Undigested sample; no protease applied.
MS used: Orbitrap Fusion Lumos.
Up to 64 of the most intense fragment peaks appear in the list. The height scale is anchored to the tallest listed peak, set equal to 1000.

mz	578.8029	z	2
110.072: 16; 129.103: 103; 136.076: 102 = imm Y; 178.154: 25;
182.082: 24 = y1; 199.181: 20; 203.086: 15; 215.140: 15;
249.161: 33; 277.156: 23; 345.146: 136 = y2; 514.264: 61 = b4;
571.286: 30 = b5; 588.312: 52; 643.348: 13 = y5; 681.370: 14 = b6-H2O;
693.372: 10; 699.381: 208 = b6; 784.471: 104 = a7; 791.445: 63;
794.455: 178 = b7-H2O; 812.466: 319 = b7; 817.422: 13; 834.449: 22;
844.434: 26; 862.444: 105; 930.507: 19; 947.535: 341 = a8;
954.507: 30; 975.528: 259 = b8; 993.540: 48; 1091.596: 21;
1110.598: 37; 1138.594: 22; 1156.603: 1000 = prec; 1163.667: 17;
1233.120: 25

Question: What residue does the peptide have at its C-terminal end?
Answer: Tyrosine (Y).

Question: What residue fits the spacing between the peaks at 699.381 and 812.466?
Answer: Measured gap 113.085 versus residue mass 113.084: a match to leucine or isoleucine (L/I).

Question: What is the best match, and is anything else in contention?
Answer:
#1 RIEDGKLYY: 0.99

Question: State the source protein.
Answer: Sin3 histone deacetylase corepressor complex component SDS3 (SUDS3, Q9H7L9), residues 256 to 264.